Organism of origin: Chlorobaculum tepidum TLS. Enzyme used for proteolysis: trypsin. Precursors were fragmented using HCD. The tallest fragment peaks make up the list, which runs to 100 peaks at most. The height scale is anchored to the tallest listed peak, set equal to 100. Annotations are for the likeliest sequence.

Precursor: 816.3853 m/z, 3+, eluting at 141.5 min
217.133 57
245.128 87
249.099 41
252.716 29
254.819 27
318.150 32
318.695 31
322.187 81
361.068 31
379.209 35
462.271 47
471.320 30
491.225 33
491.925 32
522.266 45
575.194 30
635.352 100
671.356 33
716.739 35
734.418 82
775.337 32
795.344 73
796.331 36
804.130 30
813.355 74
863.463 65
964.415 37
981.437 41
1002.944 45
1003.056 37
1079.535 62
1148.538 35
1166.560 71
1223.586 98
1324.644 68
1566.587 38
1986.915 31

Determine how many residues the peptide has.
Number of residues: 23.

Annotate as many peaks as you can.
* 635.352 = y5
* 1223.586 = y11
* 734.418 = y6
* 322.187 = y2
* 813.355 = b7
* 795.344 = b7-H2O
* 1166.560 = y10
* 1324.644 = y12
* 863.463 = y7
* 1079.535 = y9
* 522.266 = y4
* 981.437 = b9
* 249.099 = b2-NH3
* 964.415 = b9-NH3
* 796.331 = b7-NH3
* 379.209 = b3
* 491.225 = b9²⁺

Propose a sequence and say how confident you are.
QHIGFDDPAAATGSSEEVLAEFR
Probability correct: 99%

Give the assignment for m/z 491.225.
m/z 491.225 is assigned as b9²⁺, that is, the first 9 residues (QHIGFDDPA), charge 2+.

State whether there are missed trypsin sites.
No missed sites.

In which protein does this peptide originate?
Arsenate reductase (arsC, Q8KBQ9), residues 99 to 121.

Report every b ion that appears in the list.
b3, b7 and b9.